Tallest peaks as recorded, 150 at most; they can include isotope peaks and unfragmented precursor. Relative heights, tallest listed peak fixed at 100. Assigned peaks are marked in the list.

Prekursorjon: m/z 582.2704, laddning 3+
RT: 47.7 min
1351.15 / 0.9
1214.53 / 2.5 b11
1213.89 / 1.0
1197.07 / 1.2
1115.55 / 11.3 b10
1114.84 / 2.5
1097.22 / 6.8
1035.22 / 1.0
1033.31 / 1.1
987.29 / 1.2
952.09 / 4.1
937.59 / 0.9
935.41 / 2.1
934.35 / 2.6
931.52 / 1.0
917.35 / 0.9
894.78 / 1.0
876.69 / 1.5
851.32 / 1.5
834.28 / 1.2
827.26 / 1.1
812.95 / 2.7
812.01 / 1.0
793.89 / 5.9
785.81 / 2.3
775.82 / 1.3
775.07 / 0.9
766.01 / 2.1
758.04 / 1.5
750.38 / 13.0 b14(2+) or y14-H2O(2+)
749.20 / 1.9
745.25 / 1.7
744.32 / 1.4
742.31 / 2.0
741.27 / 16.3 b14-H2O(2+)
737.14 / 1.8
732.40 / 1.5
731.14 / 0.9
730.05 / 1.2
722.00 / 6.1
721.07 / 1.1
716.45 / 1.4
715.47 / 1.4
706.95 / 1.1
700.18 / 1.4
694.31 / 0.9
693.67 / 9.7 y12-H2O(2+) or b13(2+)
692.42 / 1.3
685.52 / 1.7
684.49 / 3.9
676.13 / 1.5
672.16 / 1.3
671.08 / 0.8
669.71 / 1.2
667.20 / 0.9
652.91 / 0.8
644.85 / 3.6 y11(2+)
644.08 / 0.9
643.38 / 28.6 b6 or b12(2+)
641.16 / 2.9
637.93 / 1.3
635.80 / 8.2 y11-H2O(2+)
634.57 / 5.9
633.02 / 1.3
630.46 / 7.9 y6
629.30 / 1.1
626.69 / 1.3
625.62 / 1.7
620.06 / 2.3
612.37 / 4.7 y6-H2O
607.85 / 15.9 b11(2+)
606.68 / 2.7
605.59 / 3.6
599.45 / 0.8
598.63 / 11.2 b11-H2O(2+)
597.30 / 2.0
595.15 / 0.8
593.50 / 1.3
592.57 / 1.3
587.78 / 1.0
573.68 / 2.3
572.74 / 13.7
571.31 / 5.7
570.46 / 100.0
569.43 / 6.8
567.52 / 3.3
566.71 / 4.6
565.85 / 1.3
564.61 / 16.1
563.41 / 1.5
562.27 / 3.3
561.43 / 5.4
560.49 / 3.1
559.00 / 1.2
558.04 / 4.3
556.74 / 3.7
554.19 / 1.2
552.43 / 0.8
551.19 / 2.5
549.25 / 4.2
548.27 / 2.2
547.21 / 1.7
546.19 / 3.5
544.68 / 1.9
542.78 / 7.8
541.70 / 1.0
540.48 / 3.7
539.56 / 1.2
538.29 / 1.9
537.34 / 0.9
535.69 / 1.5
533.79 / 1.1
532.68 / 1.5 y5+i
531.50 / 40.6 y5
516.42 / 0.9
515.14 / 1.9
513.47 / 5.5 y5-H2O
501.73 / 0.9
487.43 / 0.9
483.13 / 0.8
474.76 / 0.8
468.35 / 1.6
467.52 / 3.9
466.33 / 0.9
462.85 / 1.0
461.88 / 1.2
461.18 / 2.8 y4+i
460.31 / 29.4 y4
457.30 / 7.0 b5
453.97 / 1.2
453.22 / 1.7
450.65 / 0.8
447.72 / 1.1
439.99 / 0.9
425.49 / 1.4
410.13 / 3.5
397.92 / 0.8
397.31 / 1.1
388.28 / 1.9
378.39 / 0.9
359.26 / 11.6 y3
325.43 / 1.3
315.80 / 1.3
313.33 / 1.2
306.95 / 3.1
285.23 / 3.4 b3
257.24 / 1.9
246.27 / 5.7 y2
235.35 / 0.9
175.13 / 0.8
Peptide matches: {"LNGGDWC(+47.98)GTYVATIAR": "probable"}
Precursor mass error: +0.4 ppm
Source protein: Uncharacterized protein (BN1708_006741, A0A0G4KN56)
Position in protein: 163-178
Residues whose order the peaks leave open: L1-G3, G4-D5, W6-Y10, A15-R16

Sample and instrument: Derived from Verticillium longisporum. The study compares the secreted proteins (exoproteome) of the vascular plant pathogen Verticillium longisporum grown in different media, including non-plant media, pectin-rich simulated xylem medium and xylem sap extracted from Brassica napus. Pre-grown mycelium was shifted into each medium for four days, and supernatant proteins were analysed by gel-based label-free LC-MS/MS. Experimental condition: strain: Vl43; material: culture supernatant (exoproteome); medium: simulated xylem medium; time: 4 days in test medium after 4 days pre-culture. The digestion used trypsin. These are CID spectra acquired on LTQ Orbitrap Velos. Fragment m/z values are accurate only to about 0.5.